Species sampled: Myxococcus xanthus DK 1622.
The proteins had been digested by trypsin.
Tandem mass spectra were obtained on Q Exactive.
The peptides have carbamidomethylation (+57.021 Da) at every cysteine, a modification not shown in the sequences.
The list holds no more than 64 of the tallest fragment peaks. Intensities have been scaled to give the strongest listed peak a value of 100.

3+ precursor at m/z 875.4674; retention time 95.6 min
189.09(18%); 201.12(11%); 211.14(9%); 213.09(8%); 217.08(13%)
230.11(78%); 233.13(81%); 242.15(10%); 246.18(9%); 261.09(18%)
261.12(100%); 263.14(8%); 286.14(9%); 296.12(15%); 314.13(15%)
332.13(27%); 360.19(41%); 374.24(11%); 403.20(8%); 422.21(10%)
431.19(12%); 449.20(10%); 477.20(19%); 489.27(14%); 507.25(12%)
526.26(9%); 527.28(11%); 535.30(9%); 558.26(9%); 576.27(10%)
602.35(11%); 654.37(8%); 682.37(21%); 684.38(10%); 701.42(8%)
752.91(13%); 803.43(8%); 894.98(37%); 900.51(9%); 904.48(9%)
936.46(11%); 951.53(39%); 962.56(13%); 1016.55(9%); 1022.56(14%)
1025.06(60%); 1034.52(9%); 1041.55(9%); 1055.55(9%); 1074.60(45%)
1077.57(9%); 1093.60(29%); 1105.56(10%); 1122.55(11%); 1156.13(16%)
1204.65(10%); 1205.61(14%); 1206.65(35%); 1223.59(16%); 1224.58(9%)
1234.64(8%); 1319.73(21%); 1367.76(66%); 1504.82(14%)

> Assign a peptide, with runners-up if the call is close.
1. DTPYVFLGNIHPELQAQVLDQVK, 0.90

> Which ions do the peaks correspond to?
{"a2": 189.09, "b2": 217.08, "y2": 246.18, "a3": 286.14, "b3-H2O": 296.12, "b3": 314.13, "internal PYV": 360.19, "y3": 374.24, "internal GNIH": 422.21, "a4": 449.20, "b4": 477.20, "y4": 489.27, "b5-H2O": 558.26, "b5": 576.27, "y5": 602.35, "y12++": 684.38, "y6": 701.42, "y13++": 752.91, "y21+++": 803.43, "y16++": 894.98, "y8": 900.51, "y17++": 951.53, "y18-NH3++": 1016.55, "y18++": 1025.06, "y19++": 1074.60, "y20++": 1156.13, "y21++": 1204.65, "y12": 1367.76, "y13": 1504.82}